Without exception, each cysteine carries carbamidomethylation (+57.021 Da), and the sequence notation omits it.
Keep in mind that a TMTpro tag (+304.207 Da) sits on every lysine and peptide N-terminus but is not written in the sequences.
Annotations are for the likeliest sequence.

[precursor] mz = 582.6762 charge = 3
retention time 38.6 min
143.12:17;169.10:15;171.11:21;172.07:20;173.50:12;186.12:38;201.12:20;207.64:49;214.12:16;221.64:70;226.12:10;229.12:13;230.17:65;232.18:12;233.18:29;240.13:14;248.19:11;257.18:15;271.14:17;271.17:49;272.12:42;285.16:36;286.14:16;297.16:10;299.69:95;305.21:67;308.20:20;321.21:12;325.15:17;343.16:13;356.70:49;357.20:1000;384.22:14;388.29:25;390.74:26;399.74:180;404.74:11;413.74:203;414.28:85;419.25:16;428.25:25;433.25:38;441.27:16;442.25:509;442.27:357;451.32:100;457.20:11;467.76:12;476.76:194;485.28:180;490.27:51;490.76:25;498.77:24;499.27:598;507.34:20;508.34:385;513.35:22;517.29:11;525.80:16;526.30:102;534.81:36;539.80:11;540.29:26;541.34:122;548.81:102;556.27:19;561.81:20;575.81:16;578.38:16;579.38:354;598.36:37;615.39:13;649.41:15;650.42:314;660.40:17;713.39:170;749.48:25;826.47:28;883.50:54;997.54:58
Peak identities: 451.32 y1 +K, 508.34 y2 +G, 579.38 y3 +A, 650.42 y4 +A, 749.48 y5 +V, 442.27 b1 +H, 221.64 b1++, 541.34 b2 +V, 271.17 b2++, 598.36 b3 +G, 299.69 b3++, 713.39 b4 +D, 357.20 b4++, 826.47 b5 +L, 413.74 b5++, 883.50 b6 +G, 442.25 b6++, 997.54 b7 +N, 499.27 b7++, 548.81 b8++ +V, 404.74 b5-H2O++, 433.25 b6-H2O++, 490.27 b7-H2O++, 490.76 b7-NH3++, 539.80 b8-H2O++, 540.29 b8-NH3++, 575.81 b9-NH3++, 414.28 a1, 513.35 a2, 143.12 LG-CO internal, 171.11 LG internal, 172.07 GN internal, 186.12 NV-CO internal, 201.12 DL-CO internal, 214.12 NV internal, 229.12 DL internal, 271.14 GNV internal, 272.12 VGD internal, 285.16 LGN internal, 286.14 GDL internal, 343.16 GDLG internal, 384.22 LGNV internal, 305.21 whole tag
Leading candidate: HVGDLGNVAAGK
Estimated probability: 99%
Next best: nothing close
Mods: only the fixed ones
Chemical formula: C64[13C]14H130N18[15N]4O22
Theoretical neutral mass: 1745.0081 Da
Precursor mass error: -0.8 ppm
Bond coverage: 11 of 11
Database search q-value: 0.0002
Precursor neutral mass: 1745.007 Da
Stretches of unproven order: none

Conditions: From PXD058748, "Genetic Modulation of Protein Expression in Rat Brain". Sampled organism(s): Rattus norvegicus. Experimental condition: material: whole brain. Enzyme used for proteolysis: trypsin. MS instrument: Orbitrap Fusion | fragmentation: HCD.